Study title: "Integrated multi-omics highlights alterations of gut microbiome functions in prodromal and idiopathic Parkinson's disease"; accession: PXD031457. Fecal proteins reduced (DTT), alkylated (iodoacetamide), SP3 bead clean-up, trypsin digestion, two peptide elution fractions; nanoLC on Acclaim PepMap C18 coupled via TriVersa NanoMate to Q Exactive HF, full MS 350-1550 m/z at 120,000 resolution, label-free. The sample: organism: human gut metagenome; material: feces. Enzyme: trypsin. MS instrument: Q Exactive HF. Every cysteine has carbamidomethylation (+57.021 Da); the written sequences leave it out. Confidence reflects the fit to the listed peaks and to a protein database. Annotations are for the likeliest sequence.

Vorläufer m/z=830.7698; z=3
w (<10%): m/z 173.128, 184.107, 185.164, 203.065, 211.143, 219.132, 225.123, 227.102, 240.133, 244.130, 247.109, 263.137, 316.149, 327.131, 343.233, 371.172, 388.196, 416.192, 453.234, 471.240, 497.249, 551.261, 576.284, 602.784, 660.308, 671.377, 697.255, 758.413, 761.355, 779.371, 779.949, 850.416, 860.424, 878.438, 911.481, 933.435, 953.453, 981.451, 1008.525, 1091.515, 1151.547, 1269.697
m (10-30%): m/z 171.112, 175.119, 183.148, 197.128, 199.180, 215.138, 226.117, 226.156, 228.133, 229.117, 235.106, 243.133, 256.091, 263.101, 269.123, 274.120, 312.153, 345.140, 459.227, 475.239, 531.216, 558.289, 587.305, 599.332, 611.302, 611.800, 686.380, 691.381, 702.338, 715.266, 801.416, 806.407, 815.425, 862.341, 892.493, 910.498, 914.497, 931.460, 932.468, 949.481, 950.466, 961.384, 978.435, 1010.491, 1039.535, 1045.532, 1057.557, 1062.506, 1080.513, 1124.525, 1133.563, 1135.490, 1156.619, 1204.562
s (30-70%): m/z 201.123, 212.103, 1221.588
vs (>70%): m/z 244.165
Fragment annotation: 244.165 = y2; 343.233 = y3; 691.381 = y6; 806.407 = y7; 1010.491 = y9; 1124.525 = y10; 1221.588 = y11; 611.302 = y11(2+); 243.133 = b2; 471.240 = b4; 599.332 = b5; 910.498 = b8; 1057.557 = b9; 1156.619 = b10; 1269.697 = b11; 226.156 = y2-18; 1204.562 = y11-17; 602.784 = y11-17(2+); 225.123 = b2-18; 453.234 = b4-18; 892.493 = b8-18; 1039.535 = b9-18; 215.138 = a2; 269.123 = int. PNG; 312.153 = int. PVD; 416.192 = int. PNGF; 531.216 = int. PNGFD; 558.289 = int. PVDFV; 671.377 = int. PVDFVL; 611.800 = y11(2+) isotope
Likeliest peptide: ELLDKPVDFVLPNGFDNSFVPK [secure]
Molecular formula: C117H176N26O34; Theoretical neutral mass: 2489.2842 Da; Mass error: +1.3 ppm; Explained intensity: 40%; Bond coverage: 13 of 21; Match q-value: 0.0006; Stretches of unproven order: E1-L2, L3-D4, P6-D8, G14-F15, N17-F19, P21-K22